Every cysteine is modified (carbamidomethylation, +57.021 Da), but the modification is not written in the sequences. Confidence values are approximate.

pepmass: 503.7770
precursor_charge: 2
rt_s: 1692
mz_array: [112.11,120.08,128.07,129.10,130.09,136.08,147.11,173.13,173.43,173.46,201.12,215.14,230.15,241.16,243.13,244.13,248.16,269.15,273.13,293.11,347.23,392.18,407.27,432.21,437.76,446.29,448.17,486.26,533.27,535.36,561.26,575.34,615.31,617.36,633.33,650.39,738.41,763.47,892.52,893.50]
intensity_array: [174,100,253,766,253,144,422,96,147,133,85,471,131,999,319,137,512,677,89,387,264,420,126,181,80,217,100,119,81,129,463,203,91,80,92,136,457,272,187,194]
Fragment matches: 147.11 -> y1 +K, 248.16 -> y2 +T, 347.23 -> y3 +V, 575.34 -> y5 +EV, 738.41 -> y6 +Y, 269.15 -> b2 +[Delta:H(2)C(2)]-LE, 432.21 -> b3 +Y, 561.26 -> b4 +E, 129.10 -> y1-18, 130.09 -> y1-17, 230.15 -> y2-18, 215.14 -> y4-17(2+), 112.11 -> a1, 241.16 -> a2, 173.13 -> VT-28 internal, 201.12 -> VT internal, 293.11 -> EY internal, 392.18 -> YEV internal, 136.08 -> Imm-Y
Candidates, best first:
- [Delta:H(2)C(2)]-LEYEVVTK: 0.90
Share of listed intensity explained: 70%
Protein's organism: Fusobacterium nucleatum

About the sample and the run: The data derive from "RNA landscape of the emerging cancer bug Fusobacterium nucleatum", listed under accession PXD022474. Sample from Fusobacterium nucleatum subsp. nucleatum ATCC 23726. Protein digestion was performed with trypsin. Recorded with HCD fragmentation (instrument: Orbitrap Fusion).